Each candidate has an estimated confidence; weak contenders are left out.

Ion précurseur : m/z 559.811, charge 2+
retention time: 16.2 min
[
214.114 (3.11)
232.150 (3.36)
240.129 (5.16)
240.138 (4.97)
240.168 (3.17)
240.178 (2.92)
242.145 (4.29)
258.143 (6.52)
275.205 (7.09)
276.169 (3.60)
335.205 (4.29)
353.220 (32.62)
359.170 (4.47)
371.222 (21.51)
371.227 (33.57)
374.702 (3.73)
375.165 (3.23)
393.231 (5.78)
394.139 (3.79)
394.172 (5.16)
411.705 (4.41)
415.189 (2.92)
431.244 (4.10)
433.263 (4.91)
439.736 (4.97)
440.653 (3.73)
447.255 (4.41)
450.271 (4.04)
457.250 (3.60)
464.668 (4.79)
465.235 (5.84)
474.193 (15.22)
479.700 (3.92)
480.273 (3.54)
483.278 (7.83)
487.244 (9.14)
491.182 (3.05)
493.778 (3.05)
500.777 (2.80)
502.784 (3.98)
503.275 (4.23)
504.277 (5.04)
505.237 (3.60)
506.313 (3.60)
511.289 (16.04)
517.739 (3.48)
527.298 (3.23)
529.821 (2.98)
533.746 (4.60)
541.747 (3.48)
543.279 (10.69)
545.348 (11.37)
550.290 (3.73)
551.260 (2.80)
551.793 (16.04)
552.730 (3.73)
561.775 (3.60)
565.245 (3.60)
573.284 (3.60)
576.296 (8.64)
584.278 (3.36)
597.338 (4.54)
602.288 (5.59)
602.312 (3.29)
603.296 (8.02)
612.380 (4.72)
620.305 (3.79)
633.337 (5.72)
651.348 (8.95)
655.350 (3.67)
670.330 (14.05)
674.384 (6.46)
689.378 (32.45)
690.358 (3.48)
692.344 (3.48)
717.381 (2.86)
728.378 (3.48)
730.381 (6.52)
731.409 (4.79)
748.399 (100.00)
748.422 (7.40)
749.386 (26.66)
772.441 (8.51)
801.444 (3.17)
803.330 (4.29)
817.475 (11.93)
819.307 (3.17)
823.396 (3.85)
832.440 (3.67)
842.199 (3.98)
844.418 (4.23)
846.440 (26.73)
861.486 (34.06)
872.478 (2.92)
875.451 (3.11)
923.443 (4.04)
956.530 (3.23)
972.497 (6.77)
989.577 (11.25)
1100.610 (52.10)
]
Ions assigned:
y2: 275.205
y4: 447.255
y5: 504.277
y6: 651.348
y7: 748.399
y7++: 374.702
y8: 861.486
y8++: 431.244
y9: 989.577
b2: 258.143
b3: 371.227
b8: 844.418
y5-NH3: 487.244
y6-H2O: 633.337
y7-H2O: 730.381
b2-H2O: 240.138
b3-H2O: 353.220
b4-H2O: 450.271
b5-H2O: 597.338
b6-NH3: 655.350
int. PFGG: 359.170
int. PFGGDK: 602.288
Proposed sequence: EKLPFGGDKK
Probability: 99%
Modifications: none
Molecular formula: C51H83N13O15
Matched intensity: 36%
Bond coverage: 7 of 9
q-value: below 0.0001
From protein: DUF1353 domain-containing protein (CCNA_00218, A0A0H3C324)
Species: Caulobacter vibrioides

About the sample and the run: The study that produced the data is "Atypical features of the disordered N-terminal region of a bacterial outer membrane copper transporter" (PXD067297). organism=Caulobacter vibrioides NA1000. Experimental condition: strain: NA1000; medium: PYE. Proteins were subjected to digestion with trypsin. Measurements were performed with timsTOF Pro as the instrument.